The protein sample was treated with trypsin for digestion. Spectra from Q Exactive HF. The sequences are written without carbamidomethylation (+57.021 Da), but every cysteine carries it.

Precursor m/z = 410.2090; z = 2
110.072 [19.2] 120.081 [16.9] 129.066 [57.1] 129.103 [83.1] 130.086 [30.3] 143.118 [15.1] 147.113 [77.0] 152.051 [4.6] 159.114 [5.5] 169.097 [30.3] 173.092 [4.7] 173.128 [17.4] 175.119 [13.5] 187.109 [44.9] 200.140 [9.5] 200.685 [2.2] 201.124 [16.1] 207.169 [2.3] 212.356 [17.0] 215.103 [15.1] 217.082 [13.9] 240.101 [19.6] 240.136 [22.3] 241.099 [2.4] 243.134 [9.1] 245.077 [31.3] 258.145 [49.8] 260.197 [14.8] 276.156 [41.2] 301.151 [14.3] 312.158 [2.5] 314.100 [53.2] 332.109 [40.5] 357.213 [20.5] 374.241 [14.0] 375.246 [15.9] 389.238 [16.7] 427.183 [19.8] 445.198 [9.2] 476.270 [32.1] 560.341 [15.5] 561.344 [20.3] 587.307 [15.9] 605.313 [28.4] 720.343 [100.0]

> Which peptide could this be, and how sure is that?
VDESLEK (99%)

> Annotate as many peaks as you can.
y1-H2O at 129.103; y1-NH3 at 130.086; y1 at 147.113; int. SL-CO at 173.128; a2 at 187.109; int. SL at 201.124; b2 at 215.103; int. ES at 217.082; int. LE at 243.134; int. DE at 245.077; y2-H2O at 258.145; y2 at 276.156; int. DES-H2O at 314.100; int. DES at 332.109; y3 at 389.238; y4 at 476.270; y5-H2O at 587.307; y5 at 605.313; y6 at 720.343

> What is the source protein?
Chaperone protein HtpG (htpG, P0A6Z5, Escherichia coli), residues 486 to 492 (other genes whose proteins hold it: 1).